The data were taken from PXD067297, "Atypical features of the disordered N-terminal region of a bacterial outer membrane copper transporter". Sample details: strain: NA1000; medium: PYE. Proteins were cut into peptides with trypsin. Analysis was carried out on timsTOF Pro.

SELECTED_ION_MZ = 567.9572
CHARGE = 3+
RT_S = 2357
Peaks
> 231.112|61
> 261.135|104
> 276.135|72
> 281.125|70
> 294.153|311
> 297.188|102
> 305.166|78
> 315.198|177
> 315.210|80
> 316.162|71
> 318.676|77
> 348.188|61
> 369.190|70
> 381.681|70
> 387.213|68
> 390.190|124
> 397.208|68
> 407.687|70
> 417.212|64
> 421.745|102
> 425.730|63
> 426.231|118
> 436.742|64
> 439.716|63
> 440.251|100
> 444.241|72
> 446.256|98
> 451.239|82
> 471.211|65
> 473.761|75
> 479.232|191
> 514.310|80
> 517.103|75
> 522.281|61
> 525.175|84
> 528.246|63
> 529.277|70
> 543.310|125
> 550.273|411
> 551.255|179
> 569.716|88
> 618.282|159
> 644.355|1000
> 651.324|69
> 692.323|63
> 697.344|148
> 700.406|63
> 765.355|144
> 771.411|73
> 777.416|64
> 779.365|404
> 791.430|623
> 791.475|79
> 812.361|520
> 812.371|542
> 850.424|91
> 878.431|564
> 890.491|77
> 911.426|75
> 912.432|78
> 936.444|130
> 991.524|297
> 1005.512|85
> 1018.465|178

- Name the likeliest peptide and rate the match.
  GHVGGAAFDVFTVEPAK (99%)

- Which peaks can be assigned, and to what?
  315.198 y3, 444.241 y4, 543.310 y5, 644.355 y6, 791.430 y7, 890.491 y8, 1005.512 y9, 294.153 b3, 479.232 b6, 550.273 b7, 697.344 b8, 812.371 b9, 911.426 b10, 297.188 y3-H2O, 426.231 y4-H2O, 387.213 y7-H2O++, 436.742 y8-H2O++, 390.190 b5-H2O, 231.112 b6-H2O++, 451.239 a6, 348.188 int. VFT, 397.208 int. VEPA, 912.432 b10 isotope